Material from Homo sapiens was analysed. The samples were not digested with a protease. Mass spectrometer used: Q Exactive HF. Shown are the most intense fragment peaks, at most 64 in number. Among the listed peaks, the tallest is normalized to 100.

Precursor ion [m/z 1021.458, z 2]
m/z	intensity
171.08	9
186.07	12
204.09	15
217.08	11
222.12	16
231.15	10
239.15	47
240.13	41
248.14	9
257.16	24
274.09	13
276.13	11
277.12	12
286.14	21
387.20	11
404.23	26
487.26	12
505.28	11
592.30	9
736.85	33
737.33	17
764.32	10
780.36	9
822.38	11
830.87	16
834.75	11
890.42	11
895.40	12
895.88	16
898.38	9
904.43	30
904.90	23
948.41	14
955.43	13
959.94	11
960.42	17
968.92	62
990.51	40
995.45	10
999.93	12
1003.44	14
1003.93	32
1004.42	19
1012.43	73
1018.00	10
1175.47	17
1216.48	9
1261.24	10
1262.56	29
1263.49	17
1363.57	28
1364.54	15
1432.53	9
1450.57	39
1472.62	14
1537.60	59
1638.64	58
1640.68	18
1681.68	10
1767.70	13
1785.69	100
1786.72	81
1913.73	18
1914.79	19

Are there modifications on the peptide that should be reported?
No, nothing to report.

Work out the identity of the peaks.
{"y8": 898.38, "y9": 1012.43, "y10": 1175.47, "y12": 1363.57, "y13": 1450.57, "y14": 1537.60, "b2": 257.16, "b3": 404.23, "b4": 505.28, "b5": 592.30, "b13²⁺": 736.85, "b14²⁺": 780.36, "b15²⁺": 830.87, "b16²⁺": 904.43, "b17²⁺": 968.92, "y2-H2O": 217.08, "y17-H2O²⁺": 948.41, "b2-H2O": 239.15, "b2-NH3": 240.13, "b3-NH3": 387.20, "b4-H2O": 487.26, "b15-NH3²⁺": 822.38, "b16-H2O²⁺": 895.40, "b17-H2O²⁺": 959.94, "b17-NH3²⁺": 960.42}

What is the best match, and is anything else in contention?
KQFTSSTSYNRGDSTFES
Confidence: almost certain, 99%
Lower-ranked matches: none

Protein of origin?
Fibrinogen alpha chain (FGA, P02671), residues 581 to 598.

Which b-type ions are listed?
b2, b3, b4, b5, b13, b14, b15, b16 and b17.